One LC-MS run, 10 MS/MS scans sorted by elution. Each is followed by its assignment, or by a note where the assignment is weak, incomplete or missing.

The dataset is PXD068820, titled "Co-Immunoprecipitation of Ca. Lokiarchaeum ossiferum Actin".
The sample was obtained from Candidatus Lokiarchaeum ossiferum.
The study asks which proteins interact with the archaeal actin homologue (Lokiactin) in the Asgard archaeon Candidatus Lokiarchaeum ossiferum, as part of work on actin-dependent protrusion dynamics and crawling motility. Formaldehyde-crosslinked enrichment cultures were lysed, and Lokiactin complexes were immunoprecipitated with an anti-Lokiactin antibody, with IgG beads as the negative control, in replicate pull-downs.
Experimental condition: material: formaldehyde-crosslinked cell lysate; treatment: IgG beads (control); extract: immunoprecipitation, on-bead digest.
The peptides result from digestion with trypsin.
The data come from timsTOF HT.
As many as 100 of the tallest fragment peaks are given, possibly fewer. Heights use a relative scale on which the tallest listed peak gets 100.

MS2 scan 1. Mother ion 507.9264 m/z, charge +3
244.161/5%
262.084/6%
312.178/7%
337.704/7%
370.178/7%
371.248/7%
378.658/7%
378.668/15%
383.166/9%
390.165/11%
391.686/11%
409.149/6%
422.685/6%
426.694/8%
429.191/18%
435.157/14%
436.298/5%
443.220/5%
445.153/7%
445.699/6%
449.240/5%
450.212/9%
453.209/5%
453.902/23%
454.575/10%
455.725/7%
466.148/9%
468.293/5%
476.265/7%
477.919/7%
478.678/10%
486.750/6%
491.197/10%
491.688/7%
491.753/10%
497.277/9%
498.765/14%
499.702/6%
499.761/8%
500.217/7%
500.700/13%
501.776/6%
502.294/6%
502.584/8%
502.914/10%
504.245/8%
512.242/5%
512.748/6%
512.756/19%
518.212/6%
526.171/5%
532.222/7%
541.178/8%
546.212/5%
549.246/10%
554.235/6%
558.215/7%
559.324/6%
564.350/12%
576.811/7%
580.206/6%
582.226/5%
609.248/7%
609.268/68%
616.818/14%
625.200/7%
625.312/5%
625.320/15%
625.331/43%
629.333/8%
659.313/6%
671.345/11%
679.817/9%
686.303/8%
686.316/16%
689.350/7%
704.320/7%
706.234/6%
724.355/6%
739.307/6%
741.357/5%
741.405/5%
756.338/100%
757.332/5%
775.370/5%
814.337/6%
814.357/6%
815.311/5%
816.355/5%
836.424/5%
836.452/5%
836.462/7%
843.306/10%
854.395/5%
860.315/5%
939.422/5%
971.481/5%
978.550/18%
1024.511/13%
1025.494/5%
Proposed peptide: GSQPKPIQHNQC(cam)K [confident, 99%]
Bond coverage: 7 of 12 | Source protein: Large ribosomal subunit protein eL42 (rpl44e, A0ABY6HP30) | Neutral mass: 1520.757 Da
Ions assigned: 549.25 -> y4, 686.30 -> y5, 814.36 -> y6, 1024.51 -> y8, 512.76 -> y8++, 576.81 -> y9++, 625.33 -> y10++, 689.35 -> y11++, 370.18 -> b4, 836.46 -> b8, 532.22 -> y4-NH3, 504.25 -> y8-NH3++, 616.82 -> y10-NH3++, 724.36 -> y12-NH3++, 679.82 -> b12-NH3++

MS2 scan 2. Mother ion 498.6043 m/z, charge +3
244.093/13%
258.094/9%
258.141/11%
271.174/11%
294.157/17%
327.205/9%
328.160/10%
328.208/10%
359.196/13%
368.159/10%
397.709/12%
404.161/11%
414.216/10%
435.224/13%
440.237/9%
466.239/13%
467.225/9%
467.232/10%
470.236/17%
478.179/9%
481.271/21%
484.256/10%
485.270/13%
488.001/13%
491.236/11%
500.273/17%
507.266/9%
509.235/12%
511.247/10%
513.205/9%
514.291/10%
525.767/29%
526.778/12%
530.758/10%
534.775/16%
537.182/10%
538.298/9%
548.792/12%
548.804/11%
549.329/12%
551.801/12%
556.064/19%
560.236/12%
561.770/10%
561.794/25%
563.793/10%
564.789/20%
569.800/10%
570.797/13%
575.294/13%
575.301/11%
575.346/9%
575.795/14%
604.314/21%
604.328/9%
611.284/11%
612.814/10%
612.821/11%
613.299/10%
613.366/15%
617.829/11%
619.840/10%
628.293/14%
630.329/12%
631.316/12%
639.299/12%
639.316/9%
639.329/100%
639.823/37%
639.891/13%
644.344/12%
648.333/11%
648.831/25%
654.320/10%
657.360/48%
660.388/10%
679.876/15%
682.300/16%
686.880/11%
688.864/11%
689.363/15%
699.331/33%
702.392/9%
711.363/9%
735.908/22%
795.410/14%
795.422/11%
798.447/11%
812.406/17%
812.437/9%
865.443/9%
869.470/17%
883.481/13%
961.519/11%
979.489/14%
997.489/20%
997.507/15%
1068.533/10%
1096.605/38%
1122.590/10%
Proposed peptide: VVAGVANALAHRYH(ox) [leaning, 70%]
Neutral mass: 1492.791 Da
Ions assigned: 491.24 -> y3, 628.29 -> y4, 699.33 -> y5, 812.41 -> y6, 997.49 -> y8, 1068.53 -> y9, 534.78 -> y9++, 612.81 -> y11++, 648.33 -> y12++, 327.21 -> b4, 682.30 -> y5-NH3, 575.80 -> y10-NH3++, 639.82 -> y12-NH3++, 689.36 -> y13-NH3++

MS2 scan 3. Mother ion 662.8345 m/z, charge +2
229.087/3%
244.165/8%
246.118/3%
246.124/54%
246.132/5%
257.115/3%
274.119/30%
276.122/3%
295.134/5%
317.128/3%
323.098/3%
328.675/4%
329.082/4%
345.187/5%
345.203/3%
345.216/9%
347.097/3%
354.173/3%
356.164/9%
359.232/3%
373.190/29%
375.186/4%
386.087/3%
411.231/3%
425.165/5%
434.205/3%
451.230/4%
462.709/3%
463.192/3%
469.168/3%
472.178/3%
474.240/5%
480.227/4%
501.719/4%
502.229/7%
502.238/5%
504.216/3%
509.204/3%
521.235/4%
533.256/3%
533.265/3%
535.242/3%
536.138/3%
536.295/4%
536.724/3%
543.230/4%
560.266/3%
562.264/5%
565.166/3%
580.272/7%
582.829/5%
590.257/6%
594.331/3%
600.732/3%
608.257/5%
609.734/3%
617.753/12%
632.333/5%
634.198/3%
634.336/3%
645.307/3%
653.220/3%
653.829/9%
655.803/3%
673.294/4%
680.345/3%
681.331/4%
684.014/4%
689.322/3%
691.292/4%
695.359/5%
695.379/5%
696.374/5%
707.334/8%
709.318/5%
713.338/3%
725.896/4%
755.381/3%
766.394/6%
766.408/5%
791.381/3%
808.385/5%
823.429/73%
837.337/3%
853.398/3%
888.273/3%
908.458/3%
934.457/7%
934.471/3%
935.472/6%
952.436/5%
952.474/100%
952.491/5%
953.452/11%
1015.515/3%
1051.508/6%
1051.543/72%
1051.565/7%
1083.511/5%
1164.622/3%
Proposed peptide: C(cam)LVEGAN(-nh3)GPVTPK [leaning, 70%]
Neutral mass: 1323.654 Da
Ions assigned: 244.17 -> y2, 345.22 -> y3, 695.38 -> y7, 766.41 -> y8, 823.43 -> y9, 952.47 -> y10, 1051.54 -> y11, 1164.62 -> y12, 274.12 -> b2, 373.19 -> b3, 502.23 -> b4, 934.46 -> y10-H2O, 246.12 -> a2, 474.24 -> a4, 653.83 -> p-H2O++

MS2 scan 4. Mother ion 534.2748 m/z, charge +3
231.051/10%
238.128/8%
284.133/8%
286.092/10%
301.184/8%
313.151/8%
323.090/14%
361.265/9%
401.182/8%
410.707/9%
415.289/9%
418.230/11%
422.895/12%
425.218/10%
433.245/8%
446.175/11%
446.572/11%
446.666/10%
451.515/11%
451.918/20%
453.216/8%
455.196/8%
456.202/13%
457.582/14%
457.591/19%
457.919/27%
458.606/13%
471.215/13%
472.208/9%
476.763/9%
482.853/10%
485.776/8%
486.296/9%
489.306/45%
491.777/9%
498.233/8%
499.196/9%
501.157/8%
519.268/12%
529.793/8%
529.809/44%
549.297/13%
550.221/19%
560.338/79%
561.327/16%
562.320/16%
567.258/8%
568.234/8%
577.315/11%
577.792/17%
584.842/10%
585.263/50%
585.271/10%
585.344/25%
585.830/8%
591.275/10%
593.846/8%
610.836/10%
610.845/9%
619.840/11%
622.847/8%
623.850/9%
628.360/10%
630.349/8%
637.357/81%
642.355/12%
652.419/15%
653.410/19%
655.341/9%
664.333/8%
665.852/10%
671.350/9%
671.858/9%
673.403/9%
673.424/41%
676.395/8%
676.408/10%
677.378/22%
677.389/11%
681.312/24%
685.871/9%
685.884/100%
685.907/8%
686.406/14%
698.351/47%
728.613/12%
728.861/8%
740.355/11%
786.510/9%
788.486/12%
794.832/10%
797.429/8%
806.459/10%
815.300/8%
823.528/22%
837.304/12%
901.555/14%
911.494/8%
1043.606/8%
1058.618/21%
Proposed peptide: DDPSQSANLLAEAK(me)K [tentative, 50%] or DDPSQSANLLAE(me)AKK [doubtful, 35%]
Source protein: Immunoglobulin G-binding protein A (spa, P38507) | Neutral mass: 1599.803 Da
Ions assigned (first sequence): 489.31 -> y4, 560.34 -> y5, 673.42 -> y6, 786.51 -> y7, 486.30 -> y9++, 1058.62 -> y10, 529.81 -> y10++, 593.85 -> y11++, 637.36 -> y12++, 685.88 -> y13++, 457.59 -> y13+++, 584.84 -> y11-H2O++, 628.36 -> y12-H2O++, 677.38 -> y13-NH3++, 313.15 -> internal PSQ, 471.22 -> internal PSQSA, 585.26 -> internal PSQSAN

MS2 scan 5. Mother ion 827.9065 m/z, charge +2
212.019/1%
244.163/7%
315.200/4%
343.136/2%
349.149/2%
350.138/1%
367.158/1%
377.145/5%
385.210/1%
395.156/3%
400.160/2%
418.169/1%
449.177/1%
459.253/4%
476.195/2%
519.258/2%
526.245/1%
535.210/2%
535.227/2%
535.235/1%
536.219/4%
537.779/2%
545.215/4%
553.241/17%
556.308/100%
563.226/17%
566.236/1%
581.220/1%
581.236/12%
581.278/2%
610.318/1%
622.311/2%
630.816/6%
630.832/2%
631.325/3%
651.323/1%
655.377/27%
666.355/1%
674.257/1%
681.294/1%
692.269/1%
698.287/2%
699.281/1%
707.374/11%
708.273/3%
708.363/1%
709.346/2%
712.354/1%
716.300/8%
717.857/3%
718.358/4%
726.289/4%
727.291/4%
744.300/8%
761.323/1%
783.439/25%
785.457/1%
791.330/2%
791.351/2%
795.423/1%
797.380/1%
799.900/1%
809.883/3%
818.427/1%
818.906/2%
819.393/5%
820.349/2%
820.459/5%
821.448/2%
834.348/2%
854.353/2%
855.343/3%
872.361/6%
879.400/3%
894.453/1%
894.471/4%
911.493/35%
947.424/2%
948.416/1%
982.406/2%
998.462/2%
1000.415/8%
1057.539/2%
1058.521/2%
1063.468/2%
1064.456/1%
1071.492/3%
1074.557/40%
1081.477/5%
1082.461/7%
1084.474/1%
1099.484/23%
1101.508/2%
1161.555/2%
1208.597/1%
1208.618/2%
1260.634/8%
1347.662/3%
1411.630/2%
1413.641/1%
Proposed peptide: no peptide assigned
Neutral mass: 1653.798 Da

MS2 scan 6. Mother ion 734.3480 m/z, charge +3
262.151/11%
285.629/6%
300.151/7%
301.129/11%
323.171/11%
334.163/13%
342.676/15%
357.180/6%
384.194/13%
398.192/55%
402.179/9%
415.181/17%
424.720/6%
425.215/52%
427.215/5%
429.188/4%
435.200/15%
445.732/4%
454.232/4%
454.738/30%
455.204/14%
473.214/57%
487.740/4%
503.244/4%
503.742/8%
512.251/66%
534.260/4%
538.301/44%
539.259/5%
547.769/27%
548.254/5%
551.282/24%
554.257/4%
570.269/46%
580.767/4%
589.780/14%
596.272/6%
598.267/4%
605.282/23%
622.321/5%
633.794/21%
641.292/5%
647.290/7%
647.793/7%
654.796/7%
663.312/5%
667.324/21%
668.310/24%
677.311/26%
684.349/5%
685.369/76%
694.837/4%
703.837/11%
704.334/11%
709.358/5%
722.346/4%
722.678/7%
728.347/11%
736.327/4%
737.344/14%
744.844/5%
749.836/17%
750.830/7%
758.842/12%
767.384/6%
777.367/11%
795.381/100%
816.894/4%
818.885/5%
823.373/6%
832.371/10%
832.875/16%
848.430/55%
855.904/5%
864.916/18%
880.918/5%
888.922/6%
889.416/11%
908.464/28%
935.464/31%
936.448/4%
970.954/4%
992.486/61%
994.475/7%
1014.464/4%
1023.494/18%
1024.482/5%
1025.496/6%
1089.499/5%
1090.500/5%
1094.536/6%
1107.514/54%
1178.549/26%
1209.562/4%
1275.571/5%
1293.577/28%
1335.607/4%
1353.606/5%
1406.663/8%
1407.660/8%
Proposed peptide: unknown
Neutral mass: 2200.022 Da

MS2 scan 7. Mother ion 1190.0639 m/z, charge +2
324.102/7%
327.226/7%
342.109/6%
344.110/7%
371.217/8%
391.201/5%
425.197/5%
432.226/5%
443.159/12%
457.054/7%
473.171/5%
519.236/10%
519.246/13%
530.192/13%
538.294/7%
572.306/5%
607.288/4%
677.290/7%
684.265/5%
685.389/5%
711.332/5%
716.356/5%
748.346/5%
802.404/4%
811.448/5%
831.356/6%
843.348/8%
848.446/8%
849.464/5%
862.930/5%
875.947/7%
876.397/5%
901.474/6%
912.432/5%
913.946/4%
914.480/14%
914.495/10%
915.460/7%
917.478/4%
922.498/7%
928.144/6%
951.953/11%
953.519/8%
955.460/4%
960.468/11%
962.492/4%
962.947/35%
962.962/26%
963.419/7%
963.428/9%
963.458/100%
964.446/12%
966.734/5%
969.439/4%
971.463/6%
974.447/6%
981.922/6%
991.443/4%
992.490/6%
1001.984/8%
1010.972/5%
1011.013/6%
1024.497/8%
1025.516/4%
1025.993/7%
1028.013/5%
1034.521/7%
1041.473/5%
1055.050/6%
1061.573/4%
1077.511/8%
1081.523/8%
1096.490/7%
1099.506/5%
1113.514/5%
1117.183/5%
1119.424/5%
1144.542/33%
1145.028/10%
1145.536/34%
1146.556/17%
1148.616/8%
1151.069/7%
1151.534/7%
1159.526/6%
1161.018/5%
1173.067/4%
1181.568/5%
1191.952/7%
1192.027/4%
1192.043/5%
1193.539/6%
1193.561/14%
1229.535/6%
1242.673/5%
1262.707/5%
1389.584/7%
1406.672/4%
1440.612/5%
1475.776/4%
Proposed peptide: no confident match
Neutral mass: 2378.113 Da

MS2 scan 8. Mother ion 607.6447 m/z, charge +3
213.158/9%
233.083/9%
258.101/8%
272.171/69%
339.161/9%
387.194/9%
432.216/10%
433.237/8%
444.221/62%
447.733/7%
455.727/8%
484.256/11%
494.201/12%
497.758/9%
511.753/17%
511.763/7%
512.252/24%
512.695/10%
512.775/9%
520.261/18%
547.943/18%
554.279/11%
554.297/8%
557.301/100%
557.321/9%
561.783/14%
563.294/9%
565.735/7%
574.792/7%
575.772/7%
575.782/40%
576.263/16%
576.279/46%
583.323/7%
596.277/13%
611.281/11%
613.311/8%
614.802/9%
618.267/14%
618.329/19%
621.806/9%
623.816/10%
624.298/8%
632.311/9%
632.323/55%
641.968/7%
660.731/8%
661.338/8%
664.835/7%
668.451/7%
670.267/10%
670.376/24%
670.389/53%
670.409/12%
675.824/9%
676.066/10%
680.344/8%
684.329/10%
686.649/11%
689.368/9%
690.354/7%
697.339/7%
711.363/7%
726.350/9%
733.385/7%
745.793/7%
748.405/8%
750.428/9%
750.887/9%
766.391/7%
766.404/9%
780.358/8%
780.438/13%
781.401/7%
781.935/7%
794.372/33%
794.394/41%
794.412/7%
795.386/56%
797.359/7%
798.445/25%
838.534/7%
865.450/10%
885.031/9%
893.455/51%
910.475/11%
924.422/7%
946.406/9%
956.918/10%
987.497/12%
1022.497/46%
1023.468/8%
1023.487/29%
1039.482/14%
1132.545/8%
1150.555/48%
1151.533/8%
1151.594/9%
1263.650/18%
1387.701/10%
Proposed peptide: YFRPTEVEQLLGDPR as its M+1 isotope [fairly confident, 90%]
Bond coverage: 8 of 14 | Source protein: GDP-mannose 4,6-dehydratase (gmd, A0ABY6HZN3) | Neutral mass: 1819.912 Da (M+1 peak)
Ions assigned: 272.17 -> y2, 387.19 -> y3, 444.22 -> y4, 557.30 -> y5, 670.39 -> y6, 798.45 -> y7, 794.39 -> b6, 893.46 -> b7, 1022.50 -> b8, 511.75 -> b8++, 1150.56 -> b9, 575.78 -> b9++, 1263.65 -> b10, 632.32 -> b10++, 780.44 -> y7-H2O, 910.48 -> y8-NH3, 1132.55 -> b9-H2O, 623.82 -> b10-NH3++, 680.34 -> b11-NH3++, 766.39 -> a6, 484.26 -> internal RPTE, 512.25 -> b8++ M+1, 576.28 -> b9++ M+1

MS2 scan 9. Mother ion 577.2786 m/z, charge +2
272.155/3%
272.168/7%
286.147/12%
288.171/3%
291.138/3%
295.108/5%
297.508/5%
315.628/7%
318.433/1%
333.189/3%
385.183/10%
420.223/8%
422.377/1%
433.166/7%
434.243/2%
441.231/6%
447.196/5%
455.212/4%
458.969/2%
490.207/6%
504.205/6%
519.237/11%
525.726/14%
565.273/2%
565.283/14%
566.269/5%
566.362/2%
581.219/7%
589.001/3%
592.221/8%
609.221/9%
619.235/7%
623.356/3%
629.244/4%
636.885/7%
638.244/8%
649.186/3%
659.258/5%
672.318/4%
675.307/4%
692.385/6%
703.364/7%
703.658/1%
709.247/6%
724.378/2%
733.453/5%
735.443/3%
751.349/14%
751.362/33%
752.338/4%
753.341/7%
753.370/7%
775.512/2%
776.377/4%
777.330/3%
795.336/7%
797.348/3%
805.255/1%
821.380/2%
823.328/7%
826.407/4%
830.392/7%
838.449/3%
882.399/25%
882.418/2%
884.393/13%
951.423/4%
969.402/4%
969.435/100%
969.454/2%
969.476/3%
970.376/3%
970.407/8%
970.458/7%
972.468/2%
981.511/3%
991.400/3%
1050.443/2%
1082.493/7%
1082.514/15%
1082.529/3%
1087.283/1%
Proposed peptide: ALAM(ox)WMTWK [leaning, 75%]
Neutral mass: 1152.543 Da
Ions assigned: 333.19 -> y2, 434.24 -> y3, 565.28 -> y4, 751.36 -> y5, 969.44 -> y7, 1082.51 -> y8, 821.38 -> b7, 951.42 -> y7-H2O

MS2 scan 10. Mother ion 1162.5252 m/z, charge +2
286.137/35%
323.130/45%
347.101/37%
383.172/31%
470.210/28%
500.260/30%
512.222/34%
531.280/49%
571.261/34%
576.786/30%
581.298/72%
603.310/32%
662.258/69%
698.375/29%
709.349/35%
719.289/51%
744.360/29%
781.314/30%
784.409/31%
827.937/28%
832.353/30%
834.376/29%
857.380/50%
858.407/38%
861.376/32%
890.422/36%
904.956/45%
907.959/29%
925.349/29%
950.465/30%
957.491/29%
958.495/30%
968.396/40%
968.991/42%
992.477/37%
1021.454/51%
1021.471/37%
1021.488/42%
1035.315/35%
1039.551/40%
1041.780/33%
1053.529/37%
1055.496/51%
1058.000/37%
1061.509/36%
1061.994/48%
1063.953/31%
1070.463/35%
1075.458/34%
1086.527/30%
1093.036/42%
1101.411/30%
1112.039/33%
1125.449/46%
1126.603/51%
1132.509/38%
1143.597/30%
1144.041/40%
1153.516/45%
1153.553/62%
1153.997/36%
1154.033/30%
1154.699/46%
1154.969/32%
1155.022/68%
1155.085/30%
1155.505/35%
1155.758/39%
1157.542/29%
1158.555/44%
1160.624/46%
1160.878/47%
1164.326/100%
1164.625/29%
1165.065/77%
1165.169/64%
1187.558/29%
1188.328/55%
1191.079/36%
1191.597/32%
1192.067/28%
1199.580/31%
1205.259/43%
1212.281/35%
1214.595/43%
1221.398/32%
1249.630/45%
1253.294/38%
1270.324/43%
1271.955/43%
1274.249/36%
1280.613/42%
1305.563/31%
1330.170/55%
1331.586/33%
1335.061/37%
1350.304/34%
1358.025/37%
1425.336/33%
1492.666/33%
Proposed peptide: IAC(cam)DAMGINEDIYNYLSHPQ [leaning, 80%]
Neutral mass: 2323.036 Da
Ions assigned: 581.30 -> y5, 744.36 -> y6, 858.41 -> y7, 1021.47 -> y8, 1492.67 -> y12, 1070.46 -> y18++, 662.26 -> b6, 719.29 -> b7, 832.35 -> b8, 1075.46 -> b10, 1153.52 -> p-H2O++, 1154.00 -> p-NH3++